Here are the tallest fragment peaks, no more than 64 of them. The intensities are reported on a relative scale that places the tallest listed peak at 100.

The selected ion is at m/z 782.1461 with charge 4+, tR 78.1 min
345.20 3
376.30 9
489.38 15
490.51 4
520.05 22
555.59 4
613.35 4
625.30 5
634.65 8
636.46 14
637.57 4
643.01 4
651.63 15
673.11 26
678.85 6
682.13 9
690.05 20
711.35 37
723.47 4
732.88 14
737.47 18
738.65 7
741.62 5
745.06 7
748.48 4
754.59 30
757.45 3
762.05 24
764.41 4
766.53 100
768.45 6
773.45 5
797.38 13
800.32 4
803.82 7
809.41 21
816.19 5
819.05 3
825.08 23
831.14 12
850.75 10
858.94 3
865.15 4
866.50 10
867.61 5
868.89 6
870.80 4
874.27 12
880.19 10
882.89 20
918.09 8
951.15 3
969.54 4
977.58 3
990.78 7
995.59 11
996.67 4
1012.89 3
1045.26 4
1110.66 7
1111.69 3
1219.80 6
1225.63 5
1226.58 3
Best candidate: [TMT6plex]-LVRPEVDVM[Oxidation]C[Carbamidomethyl]TAFHDN[Deamidated]EETFLK[TMT6plex] (confidence 95%)
Modified residues: a TMT 6/10/11-plex tag on the N-terminus, oxidation on M9, carbamidomethylation on C10, deamidation on N16 and a TMT 6/10/11-plex tag on K22 | Formula: C132[13C]8H219N31[15N]2O43S2 | Calculated mass: 3124.5615 Da | Precursor mass error: -2.0 ppm | Bonds covered: 13 of 21 | From protein: Albumin (ALB, P02768) | Position in protein: 139-160 | Residues the ladder does not order: L1-D7, V8-M9, C10-T11
Explained peaks: 376.30 y1, 489.38 y2, 636.46 y3, 737.47 y4, 866.50 y5, 995.59 y6, 1110.66 y7, 1225.63 y8, 613.35 y8^2+, 682.13 y9^2+, 520.05 b7^2+, 643.01 b9^2+, 773.45 b11^2+, 809.41 b12^2+, 882.89 b13^2+, 951.15 b14^2+, 634.65 b14^3+, 711.35 b16^3+, 797.38 b18^3+, 977.58 y6-H2O, 490.51 y2 isotope, 637.57 y3 isotope, 738.65 y4 isotope, 867.61 y5 isotope, 996.67 y6 isotope, 1111.69 y7 isotope, 1226.58 y8 isotope

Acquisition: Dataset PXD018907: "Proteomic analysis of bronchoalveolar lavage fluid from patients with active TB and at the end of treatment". Sample organism: Homo sapiens. Protein cleavage by trypsin. Recorded with CID fragmentation (instrument: Orbitrap Fusion Lumos). The fragment scans are low resolution (about ±0.5 m/z).